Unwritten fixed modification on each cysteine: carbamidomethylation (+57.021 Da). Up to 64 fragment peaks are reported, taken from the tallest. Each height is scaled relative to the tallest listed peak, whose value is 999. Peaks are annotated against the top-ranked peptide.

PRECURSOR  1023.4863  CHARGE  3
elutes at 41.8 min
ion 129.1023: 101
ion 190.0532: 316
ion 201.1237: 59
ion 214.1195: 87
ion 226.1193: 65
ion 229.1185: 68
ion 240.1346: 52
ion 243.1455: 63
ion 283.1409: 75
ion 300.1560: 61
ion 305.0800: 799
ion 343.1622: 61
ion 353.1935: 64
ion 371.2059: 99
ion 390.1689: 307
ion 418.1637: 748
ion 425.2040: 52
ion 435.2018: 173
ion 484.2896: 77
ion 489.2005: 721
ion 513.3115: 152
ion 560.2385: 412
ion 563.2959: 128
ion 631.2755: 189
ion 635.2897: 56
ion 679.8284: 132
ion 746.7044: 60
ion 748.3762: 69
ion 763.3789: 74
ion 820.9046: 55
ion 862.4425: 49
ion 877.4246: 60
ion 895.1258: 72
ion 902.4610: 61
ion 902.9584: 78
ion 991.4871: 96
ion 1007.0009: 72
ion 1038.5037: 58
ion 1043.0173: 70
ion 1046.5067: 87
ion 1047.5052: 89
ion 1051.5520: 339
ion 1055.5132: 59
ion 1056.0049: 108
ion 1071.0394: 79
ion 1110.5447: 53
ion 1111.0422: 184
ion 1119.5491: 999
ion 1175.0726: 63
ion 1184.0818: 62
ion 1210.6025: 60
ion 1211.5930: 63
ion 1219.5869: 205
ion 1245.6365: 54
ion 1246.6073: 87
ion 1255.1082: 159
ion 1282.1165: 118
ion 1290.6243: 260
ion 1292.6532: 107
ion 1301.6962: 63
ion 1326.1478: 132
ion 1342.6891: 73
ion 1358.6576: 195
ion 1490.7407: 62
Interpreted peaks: 129.1023 [y1-H2O]; 190.0532 [b1]; 201.1237 [internal DL-CO]; 214.1195 [internal AAA]; 226.1193 [internal PGA]; 229.1185 [internal DL]; 283.1409 [internal PGAG]; 300.1560 [internal DLA]; 305.0800 [b2]; 343.1622 [internal AAAE]; 371.2059 [internal VRD]; 390.1689 [a3]; 418.1637 [b3]; 425.2040 [b4-CH4SO]; 435.2018 [y3]; 489.2005 [b4]; 560.2385 [b5]; 563.2959 [y4]; 631.2755 [b6]; 763.3789 [y6]; 862.4425 [y7]; 991.4871 [y8]; 1007.0009 [y17++]; 1110.5447 [y20-H2O++]; 1111.0422 [y20-NH3++]; 1119.5491 [y20++]; 1175.0726 [y21-H2O++]; 1184.0818 [y21++]; 1219.5869 [y22++]; 1255.1082 [y23++]; 1282.1165 [y24-NH3++]; 1290.6243 [y24++]; 1326.1478 [y25++]
Suggested sequence: [Acetyl]-M[Oxidation]DLAAAAEPGAGSQHLEVRDEVAEKCQK
Assignment confidence: 99%
Mods: acetylation on the N-terminus and oxidation on M1
Mass error: +1.0 ppm
Share of listed intensity explained: 72%
Protein's organism: Homo sapiens

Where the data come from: Sample source (organism): Homo sapiens. Sample details: clinical group: histologically normal; time: fetal; material: ovary; extract: basic reversed-phase peptide fractionation; method: basic reversed-phase fractionation, LTQ Orbitrap Elite; fraction: 13. Enzyme: trypsin. MS/MS fragmentation: HCD.